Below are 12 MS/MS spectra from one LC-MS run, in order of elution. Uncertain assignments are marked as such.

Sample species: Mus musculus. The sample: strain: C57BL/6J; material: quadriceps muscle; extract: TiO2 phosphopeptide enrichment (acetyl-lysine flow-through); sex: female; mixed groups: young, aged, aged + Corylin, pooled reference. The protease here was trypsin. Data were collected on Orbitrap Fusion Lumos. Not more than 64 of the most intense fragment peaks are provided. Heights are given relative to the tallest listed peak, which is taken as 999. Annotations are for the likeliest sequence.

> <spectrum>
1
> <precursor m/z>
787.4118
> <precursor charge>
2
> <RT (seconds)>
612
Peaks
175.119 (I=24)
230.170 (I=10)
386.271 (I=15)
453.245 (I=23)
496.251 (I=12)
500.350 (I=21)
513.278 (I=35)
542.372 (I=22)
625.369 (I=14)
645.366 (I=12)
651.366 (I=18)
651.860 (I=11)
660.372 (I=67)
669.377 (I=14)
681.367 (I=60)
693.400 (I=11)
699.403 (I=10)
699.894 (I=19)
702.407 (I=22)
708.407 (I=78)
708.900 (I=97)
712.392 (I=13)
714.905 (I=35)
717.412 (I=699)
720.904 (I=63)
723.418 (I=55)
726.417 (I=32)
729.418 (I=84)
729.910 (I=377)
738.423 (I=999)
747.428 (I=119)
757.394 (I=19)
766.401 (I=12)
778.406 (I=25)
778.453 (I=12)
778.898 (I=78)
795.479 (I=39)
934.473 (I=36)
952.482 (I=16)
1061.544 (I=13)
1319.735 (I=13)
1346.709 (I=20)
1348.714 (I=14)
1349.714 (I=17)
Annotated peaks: 175.12 y1 +R; 513.28 y5; 681.37 y7 +PA; 386.27 b1 +[TMT6plex]-R; 542.37 b2 +R; 1061.54 b7; 496.25 y5-NH3; 934.47 y10-H3PO4; 795.48 b5-H3PO4; 651.37 b11-H3PO4²⁺; 738.42 parent-H3PO4²⁺; 778.41 parent-H2O²⁺; 778.90 parent-NH3²⁺; 230.17 tag ion
Sequences that fit: {"[TMT6plex]-RRPSS[Phospho]PAPGPSR": 0.75, "[TMT6plex]-RRPS[Phospho]SPAPGPSR": 0.10}
The doubt is over which residue is modified.

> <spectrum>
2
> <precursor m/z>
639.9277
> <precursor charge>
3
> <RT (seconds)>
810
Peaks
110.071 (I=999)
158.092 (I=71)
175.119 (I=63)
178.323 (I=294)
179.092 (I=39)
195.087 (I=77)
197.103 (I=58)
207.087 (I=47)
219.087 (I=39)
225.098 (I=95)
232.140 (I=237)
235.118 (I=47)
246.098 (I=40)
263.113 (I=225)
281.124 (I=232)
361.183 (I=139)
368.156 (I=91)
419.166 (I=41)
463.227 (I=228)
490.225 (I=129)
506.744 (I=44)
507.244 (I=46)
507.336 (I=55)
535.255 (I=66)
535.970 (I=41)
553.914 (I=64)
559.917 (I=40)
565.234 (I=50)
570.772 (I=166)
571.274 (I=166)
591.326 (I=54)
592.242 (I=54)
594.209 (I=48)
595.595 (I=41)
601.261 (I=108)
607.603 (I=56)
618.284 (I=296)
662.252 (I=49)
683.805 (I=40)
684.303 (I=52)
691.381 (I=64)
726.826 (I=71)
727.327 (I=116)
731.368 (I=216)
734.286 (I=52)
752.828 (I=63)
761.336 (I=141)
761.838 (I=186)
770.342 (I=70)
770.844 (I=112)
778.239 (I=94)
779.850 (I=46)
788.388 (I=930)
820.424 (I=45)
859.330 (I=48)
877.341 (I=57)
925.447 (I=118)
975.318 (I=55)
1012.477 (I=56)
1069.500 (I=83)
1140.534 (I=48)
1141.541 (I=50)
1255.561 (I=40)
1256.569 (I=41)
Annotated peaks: 175.12 y1 +R; 232.14 y2 +G; 361.18 y3 +E; 490.23 y4 +E; 618.28 y5 +Q; 731.37 y6 +I; 788.39 y7 +G; 925.45 y8 +H; 463.23 y8²⁺; 1012.48 y9 +S; 506.74 y9²⁺; 1069.50 y10 +G; 535.26 y10²⁺; 1140.53 y11 +A; 570.77 y11²⁺; 1255.56 y12 +D; 592.24 y16³⁺; 281.12 b2 +[Acetyl]-TH; 368.16 b3 +S; 778.24 b6 +S[Phospho]QD; 594.21 b11²⁺; 158.09 y1-NH3; 601.26 y5-NH3; 683.81 y13-NH3²⁺; 726.83 y14-H3PO4²⁺; 770.34 y15-H3PO4²⁺; 263.11 b2-H2O; 565.23 b5-H3PO4; 975.32 b9-H2O; 195.09 internal HG; 197.10 internal HS-CO; 207.09 internal HS-H2O; 225.10 internal HS; 110.07 imm(H); 507.24 y9²⁺ 13C; 571.27 y11²⁺ 13C; 684.30 y13-NH3²⁺ 13C; 727.33 y14-H3PO4²⁺ 13C; 770.84 y15-H3PO4²⁺ 13C; 1141.54 y11 13C; 1256.57 y12 13C
Sequences that fit: {"[Acetyl]-THSS[Phospho]QDAGSHGIQEEGR": 0.99}
Monoisotopic mass: 1916.7650 Da

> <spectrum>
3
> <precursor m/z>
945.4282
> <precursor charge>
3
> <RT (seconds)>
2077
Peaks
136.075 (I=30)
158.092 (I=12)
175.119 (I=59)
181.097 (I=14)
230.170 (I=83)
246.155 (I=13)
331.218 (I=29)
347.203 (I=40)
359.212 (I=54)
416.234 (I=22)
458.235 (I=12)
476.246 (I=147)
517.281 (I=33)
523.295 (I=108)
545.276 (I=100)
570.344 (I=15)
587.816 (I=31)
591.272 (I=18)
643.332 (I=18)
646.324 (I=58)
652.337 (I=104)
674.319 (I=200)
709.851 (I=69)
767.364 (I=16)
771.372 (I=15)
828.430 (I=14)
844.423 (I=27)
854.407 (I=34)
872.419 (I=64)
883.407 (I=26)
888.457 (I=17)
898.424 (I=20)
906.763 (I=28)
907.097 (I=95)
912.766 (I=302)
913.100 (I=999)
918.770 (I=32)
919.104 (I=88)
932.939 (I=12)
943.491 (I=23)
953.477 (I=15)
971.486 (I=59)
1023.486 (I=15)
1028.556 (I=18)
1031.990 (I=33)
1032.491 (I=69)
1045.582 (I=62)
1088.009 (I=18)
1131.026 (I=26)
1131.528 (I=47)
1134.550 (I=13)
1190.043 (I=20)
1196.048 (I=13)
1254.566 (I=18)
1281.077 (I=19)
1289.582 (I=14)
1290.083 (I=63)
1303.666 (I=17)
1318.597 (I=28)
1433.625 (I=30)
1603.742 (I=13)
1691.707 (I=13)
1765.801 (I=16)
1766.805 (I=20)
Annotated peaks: 175.12 y1 +R; 246.16 y2 +A; 347.20 y3 +T; 476.25 y4 +E; 591.27 y5 +D; 1045.58 y7 +PK[TMT6plex]; 523.30 y7²⁺; 587.82 y8²⁺ +E; 1303.67 y9 +E; 652.34 y9²⁺; 709.85 y10²⁺ +D; 767.36 y11²⁺ +D; 359.21 b1 +[TMT6plex]-E; 416.23 b2 +G; 545.28 b3 +E; 674.32 b4 +E; 771.37 b5 +P; 872.42 b6 +T; 971.49 b7 +V; 1134.55 b8 +Y; 158.09 y1-NH3; 458.24 y4-H2O; 1028.56 y7-NH3; 643.33 y9-H2O²⁺; 1765.80 y13-H3PO4; 883.41 y13-H3PO4²⁺; 932.94 y14-H3PO4²⁺; 1031.99 y16-H3PO4²⁺; 854.41 b6-H2O; 953.48 b7-H2O; 1318.60 b10-H3PO4; 1433.63 b11-H3PO4; 1691.71 b13-H3PO4; 1131.03 b16-H3PO4²⁺; 331.22 a1; 517.28 a3; 646.32 a4; 844.42 a6; 943.49 a7; 912.77 parent-H3PO4³⁺; 570.34 internal PK[TMT6plex]D; 136.08 imm(Y); 230.17 tag ion; 1032.49 y16-H3PO4²⁺ 13C; 1131.53 b16-H3PO4²⁺ 13C; 1766.81 y13-H3PO4 13C
Sequences that fit: {"[TMT6plex]-EGEEPTVYS[Phospho]DDEEPK[TMT6plex]DETAR": 0.99}
Monoisotopic mass: 2833.2585 Da

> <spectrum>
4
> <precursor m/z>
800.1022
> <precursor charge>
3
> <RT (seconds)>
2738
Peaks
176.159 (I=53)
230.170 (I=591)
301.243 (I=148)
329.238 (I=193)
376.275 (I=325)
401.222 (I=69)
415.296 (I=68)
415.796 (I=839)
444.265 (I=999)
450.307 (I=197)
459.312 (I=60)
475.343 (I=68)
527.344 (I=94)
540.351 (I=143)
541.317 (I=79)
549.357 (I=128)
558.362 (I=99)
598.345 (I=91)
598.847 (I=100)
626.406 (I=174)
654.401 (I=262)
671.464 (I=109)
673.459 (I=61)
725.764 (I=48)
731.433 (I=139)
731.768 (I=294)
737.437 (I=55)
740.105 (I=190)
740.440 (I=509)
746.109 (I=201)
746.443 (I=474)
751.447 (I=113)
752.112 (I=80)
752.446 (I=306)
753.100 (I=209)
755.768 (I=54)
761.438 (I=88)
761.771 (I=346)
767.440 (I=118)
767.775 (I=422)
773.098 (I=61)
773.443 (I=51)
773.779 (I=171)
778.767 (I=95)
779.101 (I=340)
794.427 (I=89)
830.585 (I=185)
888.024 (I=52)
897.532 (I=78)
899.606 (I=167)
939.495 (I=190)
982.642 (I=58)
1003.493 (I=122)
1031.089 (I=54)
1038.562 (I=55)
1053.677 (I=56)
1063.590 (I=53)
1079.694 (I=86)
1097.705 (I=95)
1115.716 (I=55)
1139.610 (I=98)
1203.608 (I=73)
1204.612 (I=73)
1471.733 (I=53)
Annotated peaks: 376.28 y1 +K[TMT6plex]; 830.59 y3 +PK[TMT6plex]; 415.80 y3²⁺; 598.35 y6²⁺ +PTS[Phospho]; 329.24 b1 +[TMT6plex]-V; 444.27 b2 +D; 541.32 b3 +P; 654.40 b4 +I; 1003.49 b7 +M[Oxidation]SD; 1203.61 b9 +VT; 899.61 y4-H3PO4; 450.31 y4-H3PO4²⁺; 1097.71 y6-H3PO4; 549.36 y6-H3PO4²⁺; 737.44 b5-CH4SO; 939.50 b7-CH4SO; 1038.56 b8-CH4SO; 1139.61 b9-CH4SO; 301.24 a1; 626.41 a4; 767.44 parent-H3PO4³⁺; 778.77 parent-CH4SO³⁺; 794.43 parent-NH3³⁺; 230.17 tag ion; 598.85 y6²⁺ 13C; 1204.61 b9 13C
Sequences that fit: {"[TMT6plex]-VDPIM[Oxidation]SDVTPTS[Phospho]PK[TMT6plex]K[TMT6plex]": 0.95}
Monoisotopic mass: 2397.2835 Da

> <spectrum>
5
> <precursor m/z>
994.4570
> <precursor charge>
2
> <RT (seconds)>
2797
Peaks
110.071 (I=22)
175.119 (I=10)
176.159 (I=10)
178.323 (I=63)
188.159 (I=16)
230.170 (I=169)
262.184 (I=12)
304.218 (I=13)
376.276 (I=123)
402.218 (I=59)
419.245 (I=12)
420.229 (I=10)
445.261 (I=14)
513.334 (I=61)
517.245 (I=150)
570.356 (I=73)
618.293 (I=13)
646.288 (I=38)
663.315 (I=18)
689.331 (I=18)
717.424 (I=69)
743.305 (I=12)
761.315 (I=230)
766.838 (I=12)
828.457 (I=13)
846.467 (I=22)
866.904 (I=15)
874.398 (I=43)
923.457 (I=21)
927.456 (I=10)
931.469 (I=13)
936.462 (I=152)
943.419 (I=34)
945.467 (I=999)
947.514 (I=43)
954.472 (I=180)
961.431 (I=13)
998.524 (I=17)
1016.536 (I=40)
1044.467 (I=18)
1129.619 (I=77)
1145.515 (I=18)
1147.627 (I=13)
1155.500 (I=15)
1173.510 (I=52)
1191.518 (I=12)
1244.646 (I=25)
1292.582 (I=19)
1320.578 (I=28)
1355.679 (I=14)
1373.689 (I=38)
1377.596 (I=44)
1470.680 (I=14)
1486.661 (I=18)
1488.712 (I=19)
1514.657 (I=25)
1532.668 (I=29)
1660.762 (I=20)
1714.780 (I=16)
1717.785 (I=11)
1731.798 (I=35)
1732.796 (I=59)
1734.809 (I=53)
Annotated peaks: 376.28 y1 +K[TMT6plex]; 513.33 y2 +H; 570.36 y3 +G; 717.42 y4 +F; 846.47 y5 +E; 947.51 y6 +T; 402.22 b2 +[TMT6plex]-GD; 517.25 b3 +D; 646.29 b4 +E; 761.32 b5 +D; 874.40 b6 +I; 828.46 y5-H2O; 1016.54 y7-H3PO4; 1129.62 y8-H3PO4; 1244.65 y9-H3PO4; 1373.69 y10-H3PO4; 1488.71 y11-H3PO4; 743.31 b5-H2O; 943.42 b7-H3PO4; 1044.47 b8-H3PO4; 1173.51 b9-H3PO4; 1320.58 b10-H3PO4; 1377.60 b11-H3PO4; 1514.66 b12-H3PO4; 618.29 a4; 945.47 parent-H3PO4²⁺; 110.07 imm(H); 230.17 tag ion
Sequences that fit: {"[TMT6plex]-GDDEDIS[Phospho]TEFGHK[TMT6plex]": 0.80, "[TMT6plex]-GDDEDIST[Phospho]EFGHK[TMT6plex]": 0.15}
The doubt is over which residue is modified.

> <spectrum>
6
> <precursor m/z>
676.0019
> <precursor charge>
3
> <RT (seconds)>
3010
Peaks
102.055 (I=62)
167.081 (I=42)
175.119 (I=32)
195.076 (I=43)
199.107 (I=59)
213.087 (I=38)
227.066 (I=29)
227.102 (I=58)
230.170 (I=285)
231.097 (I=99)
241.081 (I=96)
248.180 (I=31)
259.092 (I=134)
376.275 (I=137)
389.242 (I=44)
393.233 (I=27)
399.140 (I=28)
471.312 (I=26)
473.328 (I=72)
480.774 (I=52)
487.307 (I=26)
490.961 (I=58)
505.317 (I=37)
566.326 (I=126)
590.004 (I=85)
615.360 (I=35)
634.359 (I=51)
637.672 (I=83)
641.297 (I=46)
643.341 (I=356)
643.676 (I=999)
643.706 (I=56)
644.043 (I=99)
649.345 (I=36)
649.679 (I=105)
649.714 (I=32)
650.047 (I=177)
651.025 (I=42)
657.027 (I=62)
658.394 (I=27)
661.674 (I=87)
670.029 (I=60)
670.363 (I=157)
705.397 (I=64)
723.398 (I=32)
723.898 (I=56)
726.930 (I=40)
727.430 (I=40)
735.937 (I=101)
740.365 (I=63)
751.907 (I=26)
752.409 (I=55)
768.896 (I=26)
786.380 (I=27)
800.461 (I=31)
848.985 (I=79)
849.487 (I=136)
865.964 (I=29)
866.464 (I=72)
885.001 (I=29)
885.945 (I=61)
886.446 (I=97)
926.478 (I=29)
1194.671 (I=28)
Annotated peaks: 376.28 y1 +K[TMT6plex]; 389.24 y5²⁺; 393.23 b1 +[TMT6plex]-Y; 641.30 b3 +C[Methylthio]V; 740.37 b4 +V; 480.77 y7-H3PO4²⁺; 643.34 parent-H3PO4³⁺; 102.06 imm(E); 230.17 tag ion
Sequences that fit: {"[TMT6plex]-YC[Methylthio]VVVENS[Phospho]TGSRK[TMT6plex]": 0.80, "[TMT6plex]-YC[Methylthio]VVVENSTGS[Phospho]RK[TMT6plex]": 0.05}
The doubt is over which residue is modified.

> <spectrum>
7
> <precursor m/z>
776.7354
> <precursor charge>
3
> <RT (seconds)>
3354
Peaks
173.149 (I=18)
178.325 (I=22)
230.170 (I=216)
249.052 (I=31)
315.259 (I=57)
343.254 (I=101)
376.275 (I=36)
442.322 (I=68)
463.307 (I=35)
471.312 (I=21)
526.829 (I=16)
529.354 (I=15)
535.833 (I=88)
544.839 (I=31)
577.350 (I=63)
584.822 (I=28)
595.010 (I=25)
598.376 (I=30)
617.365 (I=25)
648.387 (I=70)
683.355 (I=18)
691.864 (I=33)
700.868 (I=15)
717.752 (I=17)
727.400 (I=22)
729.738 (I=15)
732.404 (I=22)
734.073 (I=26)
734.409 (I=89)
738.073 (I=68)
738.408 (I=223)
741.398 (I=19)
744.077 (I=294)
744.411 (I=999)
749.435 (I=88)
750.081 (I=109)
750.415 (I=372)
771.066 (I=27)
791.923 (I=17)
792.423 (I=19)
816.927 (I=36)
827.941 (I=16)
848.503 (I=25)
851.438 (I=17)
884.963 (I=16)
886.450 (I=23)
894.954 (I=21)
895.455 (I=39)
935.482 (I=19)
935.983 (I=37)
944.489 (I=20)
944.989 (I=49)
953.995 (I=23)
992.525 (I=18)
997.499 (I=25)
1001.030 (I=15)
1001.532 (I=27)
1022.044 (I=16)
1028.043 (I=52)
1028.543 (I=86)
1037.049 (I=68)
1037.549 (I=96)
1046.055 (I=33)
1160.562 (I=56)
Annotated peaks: 376.28 y1 +K[TMT6plex]; 463.31 y2 +S; 577.35 y3 +N; 648.39 y4 +A; 749.44 y5 +T; 848.50 y6 +V; 997.50 y7 +C[Methylthio]; 1160.56 y8 +Y; 816.93 y10²⁺ +K[TMT6plex]D; 343.25 b1 +[TMT6plex]-I; 442.32 b2 +V; 529.35 b3 +S; 584.82 b6²⁺ +S[Phospho]K[TMT6plex]D; 732.40 y5-NH3; 851.44 y11-H3PO4²⁺; 894.95 y12-H3PO4²⁺; 944.49 y13-H3PO4²⁺; 598.38 b4-H3PO4; 535.83 b6-H3PO4²⁺; 617.37 b7-H3PO4²⁺; 691.86 b8-H3PO4²⁺; 741.40 b9-H3PO4²⁺; 791.92 b10-H3PO4²⁺; 315.26 a1; 744.08 parent-H3PO4³⁺; 771.07 parent-NH3³⁺; 230.17 tag ion; 792.42 b10-H3PO4²⁺ 13C; 895.46 y12-H3PO4²⁺ 13C
Sequences that fit: {"[TMT6plex]-IVSS[Phospho]K[TMT6plex]DYC[Methylthio]VTANSK[TMT6plex]": 0.99}
Monoisotopic mass: 2327.1875 Da

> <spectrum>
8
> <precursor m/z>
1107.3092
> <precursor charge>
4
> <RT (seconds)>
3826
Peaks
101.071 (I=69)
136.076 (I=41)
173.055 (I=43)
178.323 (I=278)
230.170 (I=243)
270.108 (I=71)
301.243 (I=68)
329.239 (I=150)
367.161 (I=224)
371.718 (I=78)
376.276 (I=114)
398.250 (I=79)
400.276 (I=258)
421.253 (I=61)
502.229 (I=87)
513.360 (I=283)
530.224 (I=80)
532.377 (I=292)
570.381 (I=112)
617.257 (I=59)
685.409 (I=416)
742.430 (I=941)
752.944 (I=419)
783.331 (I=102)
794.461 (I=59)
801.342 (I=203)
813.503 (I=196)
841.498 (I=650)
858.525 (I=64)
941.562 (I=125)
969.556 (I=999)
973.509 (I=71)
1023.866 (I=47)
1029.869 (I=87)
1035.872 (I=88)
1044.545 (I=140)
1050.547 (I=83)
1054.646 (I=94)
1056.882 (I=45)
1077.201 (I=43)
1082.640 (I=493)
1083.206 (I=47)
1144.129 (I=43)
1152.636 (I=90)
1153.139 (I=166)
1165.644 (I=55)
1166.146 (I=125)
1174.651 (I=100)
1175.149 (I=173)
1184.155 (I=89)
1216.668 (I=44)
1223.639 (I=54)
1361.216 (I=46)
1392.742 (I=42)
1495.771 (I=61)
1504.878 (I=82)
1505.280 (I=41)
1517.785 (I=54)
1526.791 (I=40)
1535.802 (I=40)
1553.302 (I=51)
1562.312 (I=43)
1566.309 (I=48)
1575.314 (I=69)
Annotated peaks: 376.28 y1 +K[TMT6plex]; 532.38 y2 +R; 398.25 y7³⁺; 1504.88 y11; 752.94 y11²⁺; 1223.64 y20²⁺; 329.24 b1 +[TMT6plex]-V; 400.28 b2 +A; 513.36 b3 +L; 570.38 b4 +G; 685.41 b5 +D; 742.43 b6 +G; 841.50 b7 +V; 969.56 b8 +Q; 1082.64 b9 +L; 794.46 y12-H3PO4²⁺; 1174.65 y20-H3PO4²⁺; 301.24 a1; 813.50 a7; 941.56 a8; 1054.65 a9; 173.06 internal GD; 270.11 internal PGD; 367.16 internal PPGD; 530.22 internal PPGDY; 617.26 internal PPGDYS; 101.07 imm(Q); 136.08 imm(Y); 230.17 tag ion; 1175.15 y20-H3PO4²⁺ 13C
Sequences that fit: {"[TMT6plex]-VALGDGVQLPPGDYSTT[Phospho]PGGTLFSTT[Phospho]PGGTRIIYDRK[TMT6plex]": 0.50, "[TMT6plex]-VALGDGVQLPPGDYS[Phospho]TTPGGTLFSTT[Phospho]PGGTRIIYDRK[TMT6plex]": 0.15, "[TMT6plex]-VALGDGVQLPPGDY[Phospho]STTPGGTLFSTT[Phospho]PGGTRIIYDRK[TMT6plex]": 0.10, "[TMT6plex]-VALGDGVQLPPGDYST[Phospho]TPGGTLFSTT[Phospho]PGGTRIIYDRK[TMT6plex]": 0.05}
The doubt is over which residue is modified.

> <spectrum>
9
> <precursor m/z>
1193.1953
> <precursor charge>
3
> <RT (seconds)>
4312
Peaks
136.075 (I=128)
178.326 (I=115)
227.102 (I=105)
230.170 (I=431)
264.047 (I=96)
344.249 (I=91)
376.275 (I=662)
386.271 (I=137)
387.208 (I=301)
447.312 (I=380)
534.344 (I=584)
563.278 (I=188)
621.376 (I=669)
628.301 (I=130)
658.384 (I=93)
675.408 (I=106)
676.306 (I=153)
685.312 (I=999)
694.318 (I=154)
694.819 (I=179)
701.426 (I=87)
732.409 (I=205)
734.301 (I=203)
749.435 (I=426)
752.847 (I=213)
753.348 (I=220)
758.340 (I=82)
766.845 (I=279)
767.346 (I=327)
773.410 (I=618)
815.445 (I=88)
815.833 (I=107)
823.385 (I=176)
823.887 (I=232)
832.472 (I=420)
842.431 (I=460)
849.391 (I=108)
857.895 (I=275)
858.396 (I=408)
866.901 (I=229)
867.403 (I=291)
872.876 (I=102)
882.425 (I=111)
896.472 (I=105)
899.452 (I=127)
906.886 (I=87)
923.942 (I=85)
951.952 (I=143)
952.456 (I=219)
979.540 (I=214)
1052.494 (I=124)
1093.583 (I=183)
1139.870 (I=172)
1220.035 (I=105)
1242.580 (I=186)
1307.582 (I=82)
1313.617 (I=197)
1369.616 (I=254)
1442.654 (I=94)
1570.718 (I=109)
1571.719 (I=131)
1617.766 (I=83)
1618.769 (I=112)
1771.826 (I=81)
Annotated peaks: 376.28 y1 +K[TMT6plex]; 447.31 y2 +A; 534.34 y3 +S; 621.38 y4 +S; 749.44 y5 +Q; 896.47 y6 +M[Oxidation]; 386.27 b1 +[TMT6plex]-R; 658.38 b5; 773.41 b6 +D; 387.21 b6²⁺; 734.30 b12²⁺; 815.83 b13²⁺ +Y; 732.41 y5-NH3; 832.47 y6-CH4SO; 979.54 y7-CH4SO; 1093.58 y8-CH4SO; 1242.58 y9-CH4SO; 1313.62 y10-CH4SO; 1442.65 y11-CH4SO; 1570.72 y13-CH4SO; 842.43 b7-H3PO4; 899.45 b8-H3PO4; 563.28 b10-H3PO4²⁺; 1369.62 b12-H3PO4; 685.31 b12-H3PO4²⁺; 766.85 b13-H3PO4²⁺; 823.39 b14-H3PO4²⁺; 866.90 b15-H3PO4²⁺; 906.89 b15-H2O²⁺; 951.95 b17-H3PO4²⁺; 227.10 internal PE; 264.05 internal C[Methylthio]N; 136.08 imm(Y); 230.17 tag ion; 767.35 b13-H3PO4²⁺ 13C; 823.89 b14-H3PO4²⁺ 13C; 867.40 b15-H3PO4²⁺ 13C; 952.46 b17-H3PO4²⁺ 13C; 1571.72 y13-CH4SO 13C
Sequences that fit: {"[TMT6plex]-RGTGGDS[Phospho]GPEEDYLSLGAEAC[Methylthio]NFM[Oxidation]QSSAK[TMT6plex]": 0.99}
Monoisotopic mass: 3576.5614 Da

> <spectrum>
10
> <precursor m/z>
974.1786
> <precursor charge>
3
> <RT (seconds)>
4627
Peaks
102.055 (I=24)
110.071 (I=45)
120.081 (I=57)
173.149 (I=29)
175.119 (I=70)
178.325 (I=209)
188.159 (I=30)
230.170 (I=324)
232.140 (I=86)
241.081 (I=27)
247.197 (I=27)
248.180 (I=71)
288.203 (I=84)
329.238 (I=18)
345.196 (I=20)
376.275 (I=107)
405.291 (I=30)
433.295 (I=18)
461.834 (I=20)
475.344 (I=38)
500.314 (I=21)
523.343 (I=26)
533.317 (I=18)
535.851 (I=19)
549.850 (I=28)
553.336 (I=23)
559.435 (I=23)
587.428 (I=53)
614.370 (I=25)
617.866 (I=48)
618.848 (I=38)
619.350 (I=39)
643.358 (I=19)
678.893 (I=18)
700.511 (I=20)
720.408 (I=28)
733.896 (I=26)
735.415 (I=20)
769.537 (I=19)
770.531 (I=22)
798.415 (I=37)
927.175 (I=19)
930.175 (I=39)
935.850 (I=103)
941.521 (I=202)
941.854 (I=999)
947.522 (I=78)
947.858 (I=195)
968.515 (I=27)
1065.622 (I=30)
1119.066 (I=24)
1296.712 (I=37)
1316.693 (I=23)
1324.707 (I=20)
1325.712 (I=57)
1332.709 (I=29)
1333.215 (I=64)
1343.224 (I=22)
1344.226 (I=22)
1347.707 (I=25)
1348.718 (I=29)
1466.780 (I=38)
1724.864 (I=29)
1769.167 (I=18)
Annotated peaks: 175.12 y1 +R; 232.14 y2 +G; 1065.62 y7; 533.32 y7²⁺; 618.85 y9²⁺ +GN; 1466.78 y11 +TE; 733.90 y11²⁺; 798.42 y12²⁺ +E; 1724.86 y13 +E; 587.43 b1 +[TMT6plex]-K[TMT6plex]; 700.51 b2 +L; 1325.71 b7; 769.54 b3-H3PO4; 500.31 b5-H3PO4²⁺; 549.85 b6-H3PO4²⁺; 614.37 b7-H3PO4²⁺; 678.89 b8-H3PO4²⁺; 559.44 a1; 941.52 parent-H3PO4³⁺; 102.06 imm(E); 120.08 imm(F); 230.17 tag ion; 619.35 y9²⁺ 13C
Sequences that fit: {"[TMT6plex]-K[TMT6plex]LS[Phospho]ETVEETEGNSFK[TMT6plex]LEGR": 0.80, "[TMT6plex]-K[TMT6plex]LSET[Phospho]VEETEGNSFK[TMT6plex]LEGR": 0.15}
The doubt is over which residue is modified.

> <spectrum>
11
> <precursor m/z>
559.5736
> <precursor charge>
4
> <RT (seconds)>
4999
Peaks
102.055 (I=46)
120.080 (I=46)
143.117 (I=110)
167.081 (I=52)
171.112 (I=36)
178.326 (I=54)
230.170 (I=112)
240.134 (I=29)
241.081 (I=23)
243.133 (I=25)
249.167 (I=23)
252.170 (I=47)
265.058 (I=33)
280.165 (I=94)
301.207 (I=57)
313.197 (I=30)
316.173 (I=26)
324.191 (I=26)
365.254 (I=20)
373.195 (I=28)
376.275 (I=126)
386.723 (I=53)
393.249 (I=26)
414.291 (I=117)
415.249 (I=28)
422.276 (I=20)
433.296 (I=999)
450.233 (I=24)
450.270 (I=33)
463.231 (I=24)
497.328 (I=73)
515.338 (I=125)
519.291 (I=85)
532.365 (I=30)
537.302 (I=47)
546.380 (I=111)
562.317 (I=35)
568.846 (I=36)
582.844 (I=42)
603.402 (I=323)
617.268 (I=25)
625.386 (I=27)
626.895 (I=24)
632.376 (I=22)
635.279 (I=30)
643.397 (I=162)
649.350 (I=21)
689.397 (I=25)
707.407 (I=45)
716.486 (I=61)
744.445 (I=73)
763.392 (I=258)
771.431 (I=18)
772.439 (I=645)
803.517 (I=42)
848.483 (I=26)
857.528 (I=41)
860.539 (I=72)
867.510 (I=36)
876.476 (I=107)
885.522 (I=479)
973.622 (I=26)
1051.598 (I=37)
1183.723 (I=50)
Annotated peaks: 376.28 y1 +K[TMT6plex]; 433.30 y2 +G; 546.38 y3 +L; 603.40 y4 +G; 716.49 y5 +I; 803.52 y6 +S; 860.54 y7 +G; 973.62 y8 +L; 301.21 b1 +[TMT6plex]-A; 414.29 b2 +I; 515.34 b3 +T; 643.40 b4 +Q; 772.44 b5 +E; 885.52 b6 +L; 626.90 y11-H3PO4²⁺; 497.33 b3-H2O; 625.39 b4-H2O; 867.51 b6-H2O; 1051.60 b8-H3PO4; 744.45 a5; 857.53 a6; 143.12 internal LG-CO; 171.11 internal LG; 243.13 internal EL; 265.06 internal PS[Phospho]; 635.28 internal PS[Phospho]LLGS; 102.06 imm(E); 230.17 tag ion
Sequences that fit: {"[TMT6plex]-AITQELPS[Phospho]LLGSIGLGK[TMT6plex]": 0.99}
Monoisotopic mass: 2234.2693 Da

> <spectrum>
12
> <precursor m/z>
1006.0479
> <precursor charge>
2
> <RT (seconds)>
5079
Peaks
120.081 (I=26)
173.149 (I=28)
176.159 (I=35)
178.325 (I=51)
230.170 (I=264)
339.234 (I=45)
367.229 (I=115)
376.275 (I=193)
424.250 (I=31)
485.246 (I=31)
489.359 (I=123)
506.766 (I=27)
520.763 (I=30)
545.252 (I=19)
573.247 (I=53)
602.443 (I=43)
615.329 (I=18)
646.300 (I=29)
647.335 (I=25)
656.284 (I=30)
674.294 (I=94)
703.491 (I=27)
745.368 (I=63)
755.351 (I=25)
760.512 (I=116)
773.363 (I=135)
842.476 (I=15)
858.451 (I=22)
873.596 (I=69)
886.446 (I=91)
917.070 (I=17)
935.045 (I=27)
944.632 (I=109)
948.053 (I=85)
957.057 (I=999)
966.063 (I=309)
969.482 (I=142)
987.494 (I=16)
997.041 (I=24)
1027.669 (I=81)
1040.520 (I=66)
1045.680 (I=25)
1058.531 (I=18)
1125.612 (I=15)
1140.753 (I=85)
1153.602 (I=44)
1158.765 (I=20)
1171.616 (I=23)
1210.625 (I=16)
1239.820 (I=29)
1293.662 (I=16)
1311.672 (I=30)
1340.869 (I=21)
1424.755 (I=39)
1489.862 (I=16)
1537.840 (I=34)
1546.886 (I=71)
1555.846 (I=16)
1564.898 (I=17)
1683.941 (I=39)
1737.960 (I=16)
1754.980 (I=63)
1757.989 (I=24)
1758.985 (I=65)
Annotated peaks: 376.28 y1 +K[TMT6plex]; 489.36 y2 +L; 602.44 y3 +I; 703.49 y4 +T; 760.51 y5 +G; 873.60 y6 +L; 944.63 y7 +A; 367.23 b1 +[TMT6plex]-H; 424.25 b2 +G; 573.25 b3 +C[Methylthio]; 674.29 b4 +T; 773.36 b5 +V; 886.45 b6 +L; 1027.67 y8-H3PO4; 1140.75 y9-H3PO4; 1239.82 y10-H3PO4; 1340.87 y11-H3PO4; 1489.86 y12-H3PO4; 1546.89 y13-H3PO4; 656.28 b4-H2O; 755.35 b5-H2O; 969.48 b7-H3PO4; 485.25 b7-H3PO4²⁺; 1040.52 b8-H3PO4; 520.76 b8-H3PO4²⁺; 1153.60 b9-H3PO4; 1210.63 b10-H3PO4; 1311.67 b11-H3PO4; 1424.76 b12-H3PO4; 1537.84 b13-H3PO4; 339.23 a1; 545.25 a3; 646.30 a4; 745.37 a5; 858.45 a6; 957.06 parent-H3PO4²⁺; 997.04 parent-H2O²⁺; 230.17 tag ion
Sequences that fit: {"[TMT6plex]-HGC[Methylthio]TVLT[Phospho]ALGTILK[TMT6plex]": 0.99}
Monoisotopic mass: 2010.0813 Da